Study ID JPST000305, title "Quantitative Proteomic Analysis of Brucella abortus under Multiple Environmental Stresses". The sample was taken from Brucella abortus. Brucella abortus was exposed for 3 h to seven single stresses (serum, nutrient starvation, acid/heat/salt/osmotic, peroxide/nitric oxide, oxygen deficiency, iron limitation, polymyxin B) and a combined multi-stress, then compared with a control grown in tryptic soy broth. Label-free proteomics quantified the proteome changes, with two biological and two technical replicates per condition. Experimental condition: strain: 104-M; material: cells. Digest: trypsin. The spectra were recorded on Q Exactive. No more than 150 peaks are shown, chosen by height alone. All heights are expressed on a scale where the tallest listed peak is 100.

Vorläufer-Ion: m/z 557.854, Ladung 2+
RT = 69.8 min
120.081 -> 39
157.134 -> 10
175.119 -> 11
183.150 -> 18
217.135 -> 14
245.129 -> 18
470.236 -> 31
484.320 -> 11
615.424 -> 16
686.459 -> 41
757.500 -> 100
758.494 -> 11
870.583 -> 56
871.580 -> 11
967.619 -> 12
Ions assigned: 175.119: y1 +R | 615.424: y5 | 686.459: y6 +A | 757.500: y7 +A | 870.583: y8 +L | 967.619: y9 +P | 484.320: y9++ | 245.129: b2 +FP | 217.135: a2 | 120.081: immonium F | 871.580: y8 13C
Proposed peptides:
1. FPLAATILLR (prob. 99%)
Modifications: none
Calculated mass: 1113.6910 Da
Intensity explained: 82%
Bonds covered: 6 of 9
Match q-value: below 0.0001
Source protein: Uncharacterized protein (BruAb1_1836, Q57B34)
Position in protein: 406-415
Species: Brucella abortus
Residues the ladder does not order: T6-L9